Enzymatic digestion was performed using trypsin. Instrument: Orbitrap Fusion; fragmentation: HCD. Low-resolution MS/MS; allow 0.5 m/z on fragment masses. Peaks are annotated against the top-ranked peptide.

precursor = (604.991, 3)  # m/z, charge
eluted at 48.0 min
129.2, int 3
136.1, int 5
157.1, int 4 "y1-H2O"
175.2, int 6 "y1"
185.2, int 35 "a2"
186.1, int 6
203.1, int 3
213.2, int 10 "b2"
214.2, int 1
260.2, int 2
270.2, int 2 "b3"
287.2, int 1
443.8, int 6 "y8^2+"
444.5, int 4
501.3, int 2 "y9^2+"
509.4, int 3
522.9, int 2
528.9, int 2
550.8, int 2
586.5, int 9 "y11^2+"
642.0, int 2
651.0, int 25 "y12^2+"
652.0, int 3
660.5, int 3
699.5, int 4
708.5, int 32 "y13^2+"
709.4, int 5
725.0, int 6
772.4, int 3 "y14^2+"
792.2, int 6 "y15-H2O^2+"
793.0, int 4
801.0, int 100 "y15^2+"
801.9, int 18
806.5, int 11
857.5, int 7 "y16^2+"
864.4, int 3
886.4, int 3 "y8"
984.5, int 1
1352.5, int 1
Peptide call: VIGQN(deam)EAVDAVSNAIRR (95%)
Modifications: deamidation on N5
Monoisotopic mass: 1811.9490 Da
Share of listed intensity explained: 73%
Bond coverage: 9 of 16
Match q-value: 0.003
Measured neutral mass: 1811.951 Da